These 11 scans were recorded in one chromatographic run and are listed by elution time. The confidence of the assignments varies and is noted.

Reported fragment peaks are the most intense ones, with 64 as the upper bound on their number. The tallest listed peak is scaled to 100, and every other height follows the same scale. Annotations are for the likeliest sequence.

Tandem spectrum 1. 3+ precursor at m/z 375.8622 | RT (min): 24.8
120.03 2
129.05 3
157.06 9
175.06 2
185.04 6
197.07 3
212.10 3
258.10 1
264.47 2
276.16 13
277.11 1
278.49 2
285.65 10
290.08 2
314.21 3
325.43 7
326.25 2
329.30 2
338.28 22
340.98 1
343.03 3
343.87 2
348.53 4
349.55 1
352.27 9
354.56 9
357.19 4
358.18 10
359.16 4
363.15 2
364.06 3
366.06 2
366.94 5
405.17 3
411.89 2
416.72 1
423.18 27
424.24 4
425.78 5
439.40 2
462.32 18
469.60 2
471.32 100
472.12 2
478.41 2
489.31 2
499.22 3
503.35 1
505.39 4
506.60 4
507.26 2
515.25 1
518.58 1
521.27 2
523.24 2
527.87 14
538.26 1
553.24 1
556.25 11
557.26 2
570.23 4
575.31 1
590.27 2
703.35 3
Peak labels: y1 = 175.06, y2 = 276.16, y3 = 423.18, y3^2 = 212.10, y4 = 570.23, y4^2 = 285.65, y5^2 = 314.21, y8^2 = 471.32, y9^2 = 527.87, b2 = 185.04, b5 = 499.22, b6 = 556.25, b7 = 703.35, b7^2 = 352.27, b8^2 = 425.78, y3-H2O = 405.17, y8-H2O^2 = 462.32, immonium F = 120.03, y3 iso1 = 424.24, b6 iso1 = 557.26
Call: ALKDAGFM(+15.99)TR
Conf.: 99%
Competing matches: none
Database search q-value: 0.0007 | Residues whose order the peaks leave open: K3-A5

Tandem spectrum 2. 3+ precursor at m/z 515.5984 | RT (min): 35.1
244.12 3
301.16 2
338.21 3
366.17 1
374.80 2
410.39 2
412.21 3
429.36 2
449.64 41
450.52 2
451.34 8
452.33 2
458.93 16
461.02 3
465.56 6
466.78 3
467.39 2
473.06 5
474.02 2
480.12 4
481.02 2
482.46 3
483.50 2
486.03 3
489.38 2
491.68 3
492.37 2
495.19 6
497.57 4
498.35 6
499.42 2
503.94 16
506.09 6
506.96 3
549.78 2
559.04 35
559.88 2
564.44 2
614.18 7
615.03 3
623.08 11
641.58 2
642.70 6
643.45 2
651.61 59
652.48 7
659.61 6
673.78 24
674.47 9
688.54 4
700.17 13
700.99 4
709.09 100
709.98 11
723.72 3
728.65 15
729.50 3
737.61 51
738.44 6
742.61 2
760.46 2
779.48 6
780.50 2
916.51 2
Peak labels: y2 = 338.21, y3 = 451.34, y4 = 564.44, y7 = 779.48, y8 = 916.51, y8^2 = 458.93, y10^2 = 559.04, y11^2 = 623.08, y13^2 = 709.09, y14^2 = 737.61, b3 = 244.12, b5 = 429.36, y13-H2O^2 = 700.17, y14-H2O^2 = 728.65, b5-NH3 = 412.21, b6-H2O = 498.35, y12^2 or y5 = 651.61, y3 iso1 = 452.33, b6-H2O iso1 = 499.42, y7 iso1 = 780.50
Call: AGDGQSIHAGSIIYR
Conf.: 99%
Competing matches: none
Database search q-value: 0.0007 | Residues whose order the peaks leave open: S6-I7, A9-S11, Y14-R15

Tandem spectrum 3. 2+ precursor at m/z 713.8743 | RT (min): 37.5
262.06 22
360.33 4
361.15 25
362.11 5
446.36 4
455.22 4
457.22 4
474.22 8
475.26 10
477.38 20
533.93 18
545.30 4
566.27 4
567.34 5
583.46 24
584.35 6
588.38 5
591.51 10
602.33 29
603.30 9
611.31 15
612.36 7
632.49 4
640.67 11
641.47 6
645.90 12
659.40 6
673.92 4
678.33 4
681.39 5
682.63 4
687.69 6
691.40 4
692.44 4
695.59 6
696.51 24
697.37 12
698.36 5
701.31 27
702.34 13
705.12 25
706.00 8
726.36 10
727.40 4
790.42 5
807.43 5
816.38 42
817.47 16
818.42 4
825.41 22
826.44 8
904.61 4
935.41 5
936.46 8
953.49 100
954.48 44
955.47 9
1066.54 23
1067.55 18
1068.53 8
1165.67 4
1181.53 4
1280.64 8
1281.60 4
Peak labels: y3 = 360.33, y5 = 545.30, y6 = 602.33, y7 = 701.31, y8 = 816.38, y9 = 953.49, y10 = 1066.54, y10^2 = 533.93, y11 = 1165.67, b2 = 262.06, b3 = 361.15, b5 = 611.31, b6 = 726.36, b7 = 825.41, b10 = 1067.55, b11 = 1181.53, b11^2 = 591.51, b12 = 1280.64, b7-H2O = 807.43, a4 = 446.36, y9^2 or b9^2 = 477.38, y11^2 or a5 = 583.46, y12^2 or b12^2 = 640.67, parent-H2O^2 = 705.12, b3 iso1 = 362.11, y6 iso1 = 603.30, b5 iso1 = 612.36, y7 iso1 = 702.34, b6 iso1 = 727.40, y8 iso1 = 817.47, b7 iso1 = 826.44, y9 iso1 = 954.48, b10 iso1 = 1068.53, b12 iso1 = 1281.60
Call: FNVIHDVGANNVK
Conf.: 99%
Competing matches: none
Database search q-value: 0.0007 | Residues whose order the peaks leave open: F1-N2, A9-N10

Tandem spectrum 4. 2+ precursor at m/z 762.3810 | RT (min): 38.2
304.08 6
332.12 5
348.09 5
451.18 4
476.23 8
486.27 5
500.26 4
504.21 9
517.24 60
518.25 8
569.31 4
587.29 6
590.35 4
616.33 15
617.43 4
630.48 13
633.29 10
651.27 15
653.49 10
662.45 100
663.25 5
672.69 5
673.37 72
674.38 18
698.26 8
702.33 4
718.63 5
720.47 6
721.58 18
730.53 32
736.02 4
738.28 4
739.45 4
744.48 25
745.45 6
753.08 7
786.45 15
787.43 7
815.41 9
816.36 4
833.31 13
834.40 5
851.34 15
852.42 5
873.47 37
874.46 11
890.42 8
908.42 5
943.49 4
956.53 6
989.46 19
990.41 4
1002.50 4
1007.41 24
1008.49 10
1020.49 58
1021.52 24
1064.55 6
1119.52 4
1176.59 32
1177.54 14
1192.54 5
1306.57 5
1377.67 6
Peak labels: y3 = 332.12, y5 = 517.24, y6 = 616.33, y7 = 673.37, y8 = 786.45, y9 = 873.47, y10 = 1020.49, y11 = 1119.52, y12 = 1176.59, y13^2 = 662.45, b3 = 348.09, b5 = 504.21, b6 = 651.27, b7 = 738.28, b8 = 851.34, b9 = 908.42, b10 = 1007.41, b11 = 1064.55, b12 = 1192.54, b14 = 1377.67, y5-NH3 = 500.26, y10-H2O = 1002.50, y13-H2O^2 = 653.49, b5-H2O = 486.27, b6-H2O = 633.29, b8-H2O = 833.31, b9-H2O = 890.42, b10-H2O = 989.46, a5 = 476.23, y5 iso1 = 518.25, y6 iso1 = 617.43, y7 iso1 = 674.38, y8 iso1 = 787.43, b8 iso1 = 852.42, y9 iso1 = 874.46, b10-H2O iso1 = 990.41, b10 iso1 = 1008.49, y10 iso1 = 1021.52, y12 iso1 = 1177.54
Call: SIM(+15.99)GVM(+15.99)SLGVGQNAK
Conf.: 99%
Competing matches: none
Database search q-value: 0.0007 | Residues whose order the peaks leave open: S1-I2, N13-A14

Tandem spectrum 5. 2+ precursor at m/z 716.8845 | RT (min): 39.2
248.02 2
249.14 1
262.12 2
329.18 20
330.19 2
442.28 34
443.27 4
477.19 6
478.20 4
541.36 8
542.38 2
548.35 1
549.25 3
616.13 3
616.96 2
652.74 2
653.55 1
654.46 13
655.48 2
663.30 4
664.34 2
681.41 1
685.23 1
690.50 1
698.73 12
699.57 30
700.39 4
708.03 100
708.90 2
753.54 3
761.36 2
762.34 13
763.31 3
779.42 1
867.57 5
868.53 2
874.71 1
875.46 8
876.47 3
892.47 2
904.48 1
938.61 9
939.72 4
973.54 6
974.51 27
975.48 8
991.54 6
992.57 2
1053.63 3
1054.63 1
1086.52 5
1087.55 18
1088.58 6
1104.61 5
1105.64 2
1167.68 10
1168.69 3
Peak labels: y3 = 329.18, y4 = 442.28, y5 = 541.36, y6 = 654.46, y7 = 753.54, y8 = 867.57, y9 = 938.61, y10 = 1053.63, y11 = 1167.68, b8 = 892.47, b9 = 991.54, b10 = 1104.61, b4-H2O = 477.19, b5-NH3 = 549.25, b6-NH3 = 663.30, b7-H2O = 761.36, b7-NH3 = 762.34, b8-NH3 = 875.46, b9-H2O = 973.54, b9-NH3 = 974.51, b10-H2O = 1086.52, b10-NH3 = 1087.55, parent-H2O^2 = 708.03, y4 iso1 = 443.27, y5 iso1 = 542.38, y6 iso1 = 655.48, b6-NH3 iso1 = 664.34, b7-NH3 iso1 = 763.31, y8 iso1 = 868.53, b8-NH3 iso1 = 876.47, y9 iso1 = 939.72, b9-NH3 iso1 = 975.48, b9 iso1 = 992.57, y10 iso1 = 1054.63, b10-NH3 iso1 = 1088.58, b10 iso1 = 1105.64, y11 iso1 = 1168.69
Call: QHNDANVLVLPGR
Conf.: 50%
Competing matches: QHNDANVIVLPGR 50%
The sequence fits with Ile and with Leu.

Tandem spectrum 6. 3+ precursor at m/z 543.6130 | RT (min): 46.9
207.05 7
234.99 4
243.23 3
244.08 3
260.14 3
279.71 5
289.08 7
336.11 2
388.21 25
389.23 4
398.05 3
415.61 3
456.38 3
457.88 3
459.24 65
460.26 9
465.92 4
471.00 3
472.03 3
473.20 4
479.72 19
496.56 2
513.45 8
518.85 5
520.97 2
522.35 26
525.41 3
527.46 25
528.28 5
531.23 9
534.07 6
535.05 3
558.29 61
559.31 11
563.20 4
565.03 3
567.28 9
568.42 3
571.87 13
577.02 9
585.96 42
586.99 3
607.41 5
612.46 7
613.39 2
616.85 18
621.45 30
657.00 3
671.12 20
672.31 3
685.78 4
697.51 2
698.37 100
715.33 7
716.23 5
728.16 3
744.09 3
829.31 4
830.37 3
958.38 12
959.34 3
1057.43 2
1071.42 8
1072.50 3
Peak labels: y2 = 289.08, y3 = 388.21, y4 = 459.24, y5 = 558.29, y8^2 = 457.88, y9^2 = 522.35, b2 = 243.23, b4 = 473.20, b6 = 715.33, b7^2 = 415.61, b8 = 958.38, b8^2 = 479.72, b9 = 1071.42, b10^2 = 585.96, b11^2 = 621.45, b12^2 = 671.12, b9-H2O^2 = 527.46, b10-H2O^2 = 577.02, y3 iso1 = 389.23, y4 iso1 = 460.26, y5 iso1 = 559.31, b8 iso1 = 959.34, b9 iso1 = 1072.50
Call: NKDDIEDQLVAVNR
Conf.: 99%
Competing matches: none
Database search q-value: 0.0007 | Residues whose order the peaks leave open: N1-K2, N13-R14

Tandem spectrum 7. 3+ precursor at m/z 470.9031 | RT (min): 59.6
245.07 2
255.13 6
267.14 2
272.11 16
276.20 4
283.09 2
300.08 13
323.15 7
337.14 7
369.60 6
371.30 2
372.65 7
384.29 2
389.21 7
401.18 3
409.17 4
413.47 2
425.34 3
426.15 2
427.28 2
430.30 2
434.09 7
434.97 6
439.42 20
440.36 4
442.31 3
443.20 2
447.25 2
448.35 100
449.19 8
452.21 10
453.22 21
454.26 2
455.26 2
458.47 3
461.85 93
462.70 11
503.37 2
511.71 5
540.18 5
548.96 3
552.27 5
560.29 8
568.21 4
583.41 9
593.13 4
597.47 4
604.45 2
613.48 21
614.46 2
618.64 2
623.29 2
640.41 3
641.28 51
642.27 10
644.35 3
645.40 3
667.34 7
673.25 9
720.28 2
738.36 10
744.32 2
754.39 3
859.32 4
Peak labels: y2 = 276.20, y3 = 389.21, y4 = 552.27, y5 = 667.34, y6 = 738.36, b5 = 560.29, b6 = 673.25, b6^2 = 337.14, b7 = 744.32, b7^2 = 372.65, b8 = 859.32, b9^2 = 511.71, b10^2 = 568.21
Call: VM(+15.99)TDPIADYLTR
Conf.: 90%
Competing matches: none
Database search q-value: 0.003 | Residues whose order the peaks leave open: V1-P5, T11-R12

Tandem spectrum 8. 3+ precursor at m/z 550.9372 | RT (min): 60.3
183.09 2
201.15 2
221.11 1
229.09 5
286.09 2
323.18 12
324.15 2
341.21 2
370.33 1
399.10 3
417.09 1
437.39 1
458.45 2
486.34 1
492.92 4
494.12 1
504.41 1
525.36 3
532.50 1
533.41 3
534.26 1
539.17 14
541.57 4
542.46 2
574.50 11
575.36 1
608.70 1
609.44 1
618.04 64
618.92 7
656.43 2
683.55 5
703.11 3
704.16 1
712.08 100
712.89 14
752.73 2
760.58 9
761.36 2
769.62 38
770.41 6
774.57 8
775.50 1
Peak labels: y5 = 525.36, y6 = 656.43, y9^2 = 492.92, y10^2 = 574.50, y11^2 = 618.04, y12^2 = 683.55, y13^2 = 712.08, b2 = 229.09, y9-H2O^3 = 323.18, y14-H2O^2 = 760.58, a2 = 201.15, y14^2 or y7 = 769.62
Call: LDGMSYSQLMGALHK
Conf.: 99%
Competing matches: none
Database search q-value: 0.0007 | Residues whose order the peaks leave open: L1-D2, S7-L9, G11-K15

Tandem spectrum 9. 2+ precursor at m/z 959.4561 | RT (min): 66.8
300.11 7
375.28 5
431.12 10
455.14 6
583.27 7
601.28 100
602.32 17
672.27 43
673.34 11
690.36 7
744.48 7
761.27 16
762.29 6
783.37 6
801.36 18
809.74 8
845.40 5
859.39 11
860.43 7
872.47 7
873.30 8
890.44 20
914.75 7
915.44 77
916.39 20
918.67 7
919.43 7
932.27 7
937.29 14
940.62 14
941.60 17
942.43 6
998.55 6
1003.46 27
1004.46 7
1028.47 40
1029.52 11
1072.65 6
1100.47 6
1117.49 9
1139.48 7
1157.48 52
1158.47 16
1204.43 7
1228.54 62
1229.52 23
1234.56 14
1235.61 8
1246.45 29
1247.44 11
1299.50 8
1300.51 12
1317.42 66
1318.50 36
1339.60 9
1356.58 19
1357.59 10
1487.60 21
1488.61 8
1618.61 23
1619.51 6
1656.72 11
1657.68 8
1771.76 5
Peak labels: y3 = 375.28, y5 = 601.28, y6 = 672.27, y7 = 801.36, y8 = 915.44, y9 = 1028.47, y10 = 1157.48, y11 = 1228.54, y12 = 1356.58, y13 = 1487.60, y13^2 = 744.48, y14 = 1618.61, y14^2 = 809.74, b2 = 300.11, b3 = 431.12, b5 = 690.36, b6 = 761.27, b7 = 890.44, b8 = 1003.46, b9 = 1117.49, b10 = 1246.45, b11 = 1317.42, b14 = 1656.72, b15 = 1771.76, y5-H2O = 583.27, y7-H2O = 783.37, y10-H2O = 1139.48, y12-NH3 = 1339.60, b7-NH3 = 873.30, b9-NH3 = 1100.47, b11-H2O = 1299.50, b11-NH3 = 1300.51, y5 iso1 = 602.32, y6 iso1 = 673.34, b6 iso1 = 762.29, y8 iso1 = 916.39, b8 iso1 = 1004.46, y9 iso1 = 1029.52, y10 iso1 = 1158.47, y11 iso1 = 1229.52, b10 iso1 = 1247.44, b11 iso1 = 1318.50, y12 iso1 = 1357.59, y13 iso1 = 1488.61, y14 iso1 = 1619.51, b14 iso1 = 1657.68
Call: IWMMQAEINEAPEIDK
Conf.: 99%
Competing matches: none
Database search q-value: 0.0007 | Residues whose order the peaks leave open: I1-W2, P12-E13

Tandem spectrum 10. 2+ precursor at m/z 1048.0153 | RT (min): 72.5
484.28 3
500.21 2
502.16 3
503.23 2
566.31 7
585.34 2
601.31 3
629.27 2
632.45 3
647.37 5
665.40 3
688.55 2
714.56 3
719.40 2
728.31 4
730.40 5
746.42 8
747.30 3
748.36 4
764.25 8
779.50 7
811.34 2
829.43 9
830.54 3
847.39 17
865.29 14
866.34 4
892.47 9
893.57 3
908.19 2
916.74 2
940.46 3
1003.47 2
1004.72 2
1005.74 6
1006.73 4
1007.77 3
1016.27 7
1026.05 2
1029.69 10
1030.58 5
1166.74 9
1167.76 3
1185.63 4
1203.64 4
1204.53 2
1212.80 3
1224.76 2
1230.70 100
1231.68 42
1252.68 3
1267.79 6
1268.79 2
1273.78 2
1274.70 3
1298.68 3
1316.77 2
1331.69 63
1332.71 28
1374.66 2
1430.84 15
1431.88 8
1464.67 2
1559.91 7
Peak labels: y6 = 632.45, y7 = 779.50, y8 = 892.47, y9 = 1005.74, y11 = 1230.70, y12 = 1331.69, y13 = 1430.84, y14 = 1559.91, b6 = 665.40, b7 = 764.25, b8 = 865.29, b11 = 1203.64, b12 = 1316.77, y11-H2O = 1212.80, b6-H2O = 647.37, b7-H2O = 746.42, b8-H2O = 847.39, b11-H2O = 1185.63, b12-H2O = 1298.68, b7-H2O iso1 = 747.30, b8 iso1 = 866.34, y8 iso1 = 893.57, y9 iso1 = 1006.73, b11 iso1 = 1204.53, y11 iso1 = 1231.68, y12 iso1 = 1332.71, y13 iso1 = 1431.88
Call: FDDGTEVTPQLLM(+15.99)ESGLVK
Conf.: 99%
Competing matches: none
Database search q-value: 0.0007 | Residues whose order the peaks leave open: F1-T5, P9-Q10, E14-K19

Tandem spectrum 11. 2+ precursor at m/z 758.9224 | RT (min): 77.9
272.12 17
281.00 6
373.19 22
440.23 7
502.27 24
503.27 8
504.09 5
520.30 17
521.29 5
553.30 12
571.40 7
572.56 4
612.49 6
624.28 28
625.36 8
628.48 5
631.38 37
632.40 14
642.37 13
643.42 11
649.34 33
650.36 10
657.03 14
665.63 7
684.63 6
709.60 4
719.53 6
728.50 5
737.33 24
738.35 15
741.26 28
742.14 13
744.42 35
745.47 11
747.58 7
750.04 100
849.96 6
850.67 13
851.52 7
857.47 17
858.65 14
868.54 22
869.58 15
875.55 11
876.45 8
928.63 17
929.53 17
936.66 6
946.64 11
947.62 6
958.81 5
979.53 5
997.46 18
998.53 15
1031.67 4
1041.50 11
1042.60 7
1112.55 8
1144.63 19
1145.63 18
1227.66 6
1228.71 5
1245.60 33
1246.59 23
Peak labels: y2 = 272.12, y3 = 373.19, y4 = 520.30, y5 = 649.34, y7 = 875.55, y8 = 946.64, b6 = 571.40, b7 = 642.37, b9 = 868.54, b10 = 997.46, b11 = 1144.63, b12 = 1245.60, y4-H2O = 502.27, y5-H2O = 631.38, y6-H2O = 744.42, y7-H2O = 857.47, y10-H2O = 1112.55, y12-H2O^2 = 657.03, b5-H2O = 440.23, b6-H2O = 553.30, b7-H2O = 624.28, b8-H2O = 737.33, b10-H2O = 979.53, b12-H2O = 1227.66, parent-H2O^2 = 750.04, y4 iso1 = 521.29, b7-H2O iso1 = 625.36, y5-H2O iso1 = 632.40, y5 iso1 = 650.36, y6-H2O iso1 = 745.47, b9 iso1 = 869.58, y8 iso1 = 947.62, b12-H2O iso1 = 1228.71, b12 iso1 = 1246.59
Call: SVAEALAILEFTPR
Conf.: 99%
Competing matches: none
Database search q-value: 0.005 | Residues whose order the peaks leave open: S1-L6, P13-R14

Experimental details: Enzyme: trypsin. Fragmentation: CID; instrument: LTQ Orbitrap Velos. Fragment tolerance: 0.5 m/z.